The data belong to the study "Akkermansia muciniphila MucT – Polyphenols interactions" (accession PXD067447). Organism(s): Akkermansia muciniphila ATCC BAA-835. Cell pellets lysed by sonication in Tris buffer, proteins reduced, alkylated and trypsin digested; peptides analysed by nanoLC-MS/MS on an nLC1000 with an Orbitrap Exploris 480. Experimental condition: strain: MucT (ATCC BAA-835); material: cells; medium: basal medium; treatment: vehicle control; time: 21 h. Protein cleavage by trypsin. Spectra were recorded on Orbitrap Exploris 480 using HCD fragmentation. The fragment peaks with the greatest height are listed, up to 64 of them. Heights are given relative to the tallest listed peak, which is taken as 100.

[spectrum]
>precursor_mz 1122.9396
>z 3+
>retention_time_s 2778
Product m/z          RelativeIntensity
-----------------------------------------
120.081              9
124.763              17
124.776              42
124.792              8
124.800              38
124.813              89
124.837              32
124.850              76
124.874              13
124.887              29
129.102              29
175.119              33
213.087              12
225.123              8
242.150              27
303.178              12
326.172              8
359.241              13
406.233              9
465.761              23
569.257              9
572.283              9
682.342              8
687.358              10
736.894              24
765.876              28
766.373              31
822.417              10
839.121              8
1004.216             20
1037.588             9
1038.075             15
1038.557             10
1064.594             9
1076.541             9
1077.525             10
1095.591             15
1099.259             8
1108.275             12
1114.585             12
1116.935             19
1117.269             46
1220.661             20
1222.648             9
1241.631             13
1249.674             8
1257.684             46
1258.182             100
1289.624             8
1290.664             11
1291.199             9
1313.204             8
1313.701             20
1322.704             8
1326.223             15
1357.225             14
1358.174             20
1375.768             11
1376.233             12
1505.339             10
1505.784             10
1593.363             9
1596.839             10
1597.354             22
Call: GAVEGWVAVVRPGNILFEVGGVTESQAREALR, toss-up
Neutral mass: 3365.797 Da
Assigned peaks:
ion	m/z
precursor-NH3+++	1117.269
y1	175.119
y14++	736.894
y8++	465.761
b31++ 13C	1597.354
precursor-H2O+++	1116.935
b22-NH3++	1095.591
y25-NH3++	1326.223
y3	359.241
y26-NH3++	1375.768
b31++	1596.839
y13++	687.358
F immonium	120.081
y10-NH3++	572.283
y23++	1249.674